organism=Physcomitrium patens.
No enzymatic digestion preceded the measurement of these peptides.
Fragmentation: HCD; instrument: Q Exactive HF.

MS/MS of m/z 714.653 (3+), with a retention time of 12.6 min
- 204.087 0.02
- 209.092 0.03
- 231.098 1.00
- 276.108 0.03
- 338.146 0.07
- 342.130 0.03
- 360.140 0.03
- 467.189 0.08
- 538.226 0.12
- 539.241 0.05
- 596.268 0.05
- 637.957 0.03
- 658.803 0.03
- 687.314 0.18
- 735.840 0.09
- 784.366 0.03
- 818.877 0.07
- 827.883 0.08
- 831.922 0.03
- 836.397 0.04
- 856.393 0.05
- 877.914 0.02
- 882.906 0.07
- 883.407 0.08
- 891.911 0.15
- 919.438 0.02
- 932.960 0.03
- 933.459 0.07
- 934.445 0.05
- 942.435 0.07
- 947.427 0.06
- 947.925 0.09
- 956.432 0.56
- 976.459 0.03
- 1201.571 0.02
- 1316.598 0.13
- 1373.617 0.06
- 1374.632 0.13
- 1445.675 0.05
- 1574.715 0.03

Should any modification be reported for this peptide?
No, nothing to report.

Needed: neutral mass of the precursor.
2140.937 Da. Working: subtract the proton mass 1.00728 from the m/z, then multiply by 3.

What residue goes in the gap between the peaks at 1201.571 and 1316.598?
Observed difference: 115.027. Matching residue: aspartate (D). Residue mass: 115.027.

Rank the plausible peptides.
AEHEAPRQGPQDGPPSQEPD
Conf.: 99%

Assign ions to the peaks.
* 231.098 = y2
* 956.432 = b18^2
* 687.314 = b13^2
* 891.911 = b17^2
* 1316.598 = b12
* 538.226 = b5
* 947.925 = b18-17^2
* 735.840 = b14^2
* 467.189 = b4
* 883.407 = b17-17^2
* 827.883 = b16^2
* 882.906 = b17-18^2
* 338.146 = b3
* 818.877 = b16-18^2
* 1373.617 = b13
* 947.427 = b18-18^2
* 342.130 = y3-18
* 658.803 = b12^2
* 784.366 = b15^2
* 360.140 = y3
* 976.459 = b9
* 919.438 = b8
* 1201.571 = b11

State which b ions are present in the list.
b3, b4, b5, b8, b9, b11, b12, b13, b14, b15, b16, b17 and b18.

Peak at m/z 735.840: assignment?
The peak at m/z 735.840 is assigned to b14^2, which represents the first 14 residues (AEHEAPRQGPQDGP), charge 2+.

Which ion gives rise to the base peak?
m/z 231.098 = y2; the last 2 residues (PD), charge 1+.

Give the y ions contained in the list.
y2 and y3.